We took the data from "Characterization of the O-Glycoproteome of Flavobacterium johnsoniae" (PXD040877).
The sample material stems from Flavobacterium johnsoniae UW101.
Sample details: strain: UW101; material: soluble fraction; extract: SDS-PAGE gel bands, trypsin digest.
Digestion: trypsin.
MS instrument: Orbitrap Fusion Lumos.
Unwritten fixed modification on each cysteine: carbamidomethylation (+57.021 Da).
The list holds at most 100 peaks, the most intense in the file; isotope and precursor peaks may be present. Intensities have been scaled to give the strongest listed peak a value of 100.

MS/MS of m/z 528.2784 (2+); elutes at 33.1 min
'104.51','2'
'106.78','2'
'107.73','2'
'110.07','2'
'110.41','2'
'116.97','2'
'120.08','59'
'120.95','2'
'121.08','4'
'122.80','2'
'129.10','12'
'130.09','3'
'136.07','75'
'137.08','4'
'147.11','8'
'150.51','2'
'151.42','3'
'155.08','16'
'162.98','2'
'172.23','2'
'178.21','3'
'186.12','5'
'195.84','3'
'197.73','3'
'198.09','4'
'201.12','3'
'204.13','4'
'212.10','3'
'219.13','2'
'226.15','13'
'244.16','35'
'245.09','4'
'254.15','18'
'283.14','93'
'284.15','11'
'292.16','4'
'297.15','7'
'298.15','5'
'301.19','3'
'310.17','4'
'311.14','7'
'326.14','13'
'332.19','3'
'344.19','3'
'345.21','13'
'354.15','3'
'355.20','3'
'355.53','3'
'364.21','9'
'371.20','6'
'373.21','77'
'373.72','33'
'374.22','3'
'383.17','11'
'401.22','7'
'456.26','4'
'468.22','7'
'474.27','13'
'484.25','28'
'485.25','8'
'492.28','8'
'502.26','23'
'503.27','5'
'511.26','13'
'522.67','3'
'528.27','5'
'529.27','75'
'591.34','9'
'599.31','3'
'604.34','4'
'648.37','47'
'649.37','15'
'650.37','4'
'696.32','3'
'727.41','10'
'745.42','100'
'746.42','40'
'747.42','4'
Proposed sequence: FYPGVFTPK
Confidence in the match: 0.99
Elemental formula: C54H74N10O12
Calculated monoisotopic mass: 1054.5488 Da
Share of listed intensity explained: 74%
Cleavages seen: 7 of 8
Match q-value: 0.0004
Protein: Beta-galactosidase (Fjoh_4102, A5FCG4)
Location: 582-590
Taxon: Flavobacterium johnsoniae
Measured neutral mass: 1054.542 Da
Order not fixed by the main ion series: F1-Y2
Fragment matches: 745.42 is y7, 283.14 is a2, 373.21 is y7(2+), 136.07 is immonium Y, 120.08 is immonium F, 648.37 is y6, 746.42 is y7 isotope, 244.16 is y2, 373.72 is y7(2+) isotope, 502.26 is internal PGVFT, 254.15 is internal PGV, 155.08 is internal PG, 649.37 is y6 isotope, 474.27 is y4-H2O, 226.15 is y2-H2O, 345.21 is y3, 129.10 is y1-H2O, 284.15 is a2 isotope, 727.41 is y7-H2O, 364.21 is y7-H2O(2+), 591.34 is y5, 147.11 is y1, 492.28 is y4, 401.22 is internal PGVF, 311.14 is b2, 503.27 is internal PGVFT isotope, 747.42 is y7 2nd isotope, 650.37 is y6 2nd isotope, 121.08 is immonium F isotope, 137.08 is immonium Y isotope, 599.31 is internal PGVFTP, 374.22 is y7(2+) 2nd isotope, 130.09 is y1-NH3